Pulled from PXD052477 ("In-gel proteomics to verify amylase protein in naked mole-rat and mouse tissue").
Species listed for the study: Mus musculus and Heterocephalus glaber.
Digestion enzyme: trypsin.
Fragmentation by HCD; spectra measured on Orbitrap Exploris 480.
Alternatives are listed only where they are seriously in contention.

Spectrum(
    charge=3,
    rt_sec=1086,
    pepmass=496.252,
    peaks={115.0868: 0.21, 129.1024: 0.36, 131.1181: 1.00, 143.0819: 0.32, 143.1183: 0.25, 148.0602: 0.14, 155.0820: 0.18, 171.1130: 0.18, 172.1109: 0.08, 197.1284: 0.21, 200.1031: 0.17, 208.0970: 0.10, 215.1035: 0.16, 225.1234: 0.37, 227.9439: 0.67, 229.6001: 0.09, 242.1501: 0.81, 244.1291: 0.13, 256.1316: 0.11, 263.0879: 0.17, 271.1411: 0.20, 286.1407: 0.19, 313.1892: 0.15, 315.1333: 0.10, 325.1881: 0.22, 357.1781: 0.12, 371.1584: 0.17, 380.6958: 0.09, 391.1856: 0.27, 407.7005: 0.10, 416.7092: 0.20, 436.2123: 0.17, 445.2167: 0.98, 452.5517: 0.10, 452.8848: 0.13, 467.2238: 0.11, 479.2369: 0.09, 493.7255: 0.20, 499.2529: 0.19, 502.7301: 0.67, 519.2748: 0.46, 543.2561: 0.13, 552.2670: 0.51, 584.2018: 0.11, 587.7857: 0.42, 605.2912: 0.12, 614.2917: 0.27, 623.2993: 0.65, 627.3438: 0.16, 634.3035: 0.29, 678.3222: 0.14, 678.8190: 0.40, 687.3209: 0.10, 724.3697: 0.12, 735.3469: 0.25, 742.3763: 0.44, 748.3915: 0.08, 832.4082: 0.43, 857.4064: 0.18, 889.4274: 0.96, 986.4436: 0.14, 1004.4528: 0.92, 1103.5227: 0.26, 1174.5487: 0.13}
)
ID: LQAAVDGPTDKKDE [near certain]
Chemical formula: C62H103N17O25 | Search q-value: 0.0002
Labelled peaks:
148.0602: y1
263.0879: y2
391.1856: y3
519.2748: y4
634.3035: y5
735.3469: y6
832.4082: y7
416.7092: y7^2
889.4274: y8
445.2167: y8^2
1004.4528: y9
502.7301: y9^2
1103.5227: y10
552.2670: y10^2
1174.5487: y11
587.7857: y11^2
623.2993: y12^2
687.3209: y13^2
242.1501: b2
313.1892: b3
407.7005: y7-18^2
436.2123: y8-18^2
986.4436: y9-18
493.7255: y9-18^2
543.2561: y10-18^2
614.2917: y12-18^2
678.3222: y13-18^2
678.8190: y13-17^2
225.1234: b2-17
115.0868: internal AA-28
143.0819: internal AA
143.1183: internal AV-28
155.0820: internal GP
171.1130: internal AV
200.1031: internal QA
215.1035: internal VD
244.1291: internal DK
256.1316: internal GPT
271.1411: internal QAA
286.1407: internal AVD
357.1781: internal AAVD
371.1584: internal DGPT